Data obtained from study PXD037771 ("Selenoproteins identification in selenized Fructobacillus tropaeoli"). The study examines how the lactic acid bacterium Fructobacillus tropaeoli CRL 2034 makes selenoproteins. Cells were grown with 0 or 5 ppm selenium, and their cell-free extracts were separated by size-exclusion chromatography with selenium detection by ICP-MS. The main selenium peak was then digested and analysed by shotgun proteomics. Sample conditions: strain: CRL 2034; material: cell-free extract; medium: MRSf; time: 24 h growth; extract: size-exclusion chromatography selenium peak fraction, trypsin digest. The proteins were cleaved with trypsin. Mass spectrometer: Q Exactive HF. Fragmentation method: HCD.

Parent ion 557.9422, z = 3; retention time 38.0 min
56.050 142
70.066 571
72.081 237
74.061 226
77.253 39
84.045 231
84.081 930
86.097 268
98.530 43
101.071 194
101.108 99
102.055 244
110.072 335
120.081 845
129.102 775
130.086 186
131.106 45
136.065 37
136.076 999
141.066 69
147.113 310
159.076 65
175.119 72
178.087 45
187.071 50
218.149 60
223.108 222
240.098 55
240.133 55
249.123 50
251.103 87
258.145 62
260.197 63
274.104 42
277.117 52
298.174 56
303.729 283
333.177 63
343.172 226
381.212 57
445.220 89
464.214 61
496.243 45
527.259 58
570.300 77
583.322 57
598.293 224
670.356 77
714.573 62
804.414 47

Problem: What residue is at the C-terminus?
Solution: That is lysine (K).

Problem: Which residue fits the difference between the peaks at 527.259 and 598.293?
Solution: A gap of 71.034 fits alanine (A), residue mass 71.037.

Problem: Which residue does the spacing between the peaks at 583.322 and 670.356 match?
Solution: Spacing 87.034 -> serine (S), residue mass 87.032.

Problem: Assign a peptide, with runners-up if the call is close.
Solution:
#1 RADPSAFEQSDAHLK	0.99

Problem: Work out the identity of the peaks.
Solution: imm(K-NH3) = 84.081; imm(F) = 120.081; y1-H2O = 129.102; imm(P) = 70.066; imm(H) = 110.072; y1 = 147.113; imm(L/I) = 86.097; imm(E) = 102.055; imm(E-H2O) = 84.045; y1++ = 74.061; b3 = 343.172; b6 = 598.293; imm(Q) = 101.071; y1-NH3 = 130.086; imm(K) = 101.108; y6 = 670.356; a6 = 570.300; y2 = 260.197; b5 = 527.259; y5 = 583.322; internal SDA = 274.104

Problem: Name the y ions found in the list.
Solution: y1, y2, y5 and y6.

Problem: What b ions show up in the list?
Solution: b3, b5 and b6.

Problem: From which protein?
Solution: Amino acid:H+ symporter family (PotE) (R53137_KAKDMLNK_01269, A0ABN9YW88), residues 13 to 27; it is shared, with other genes numbering 1.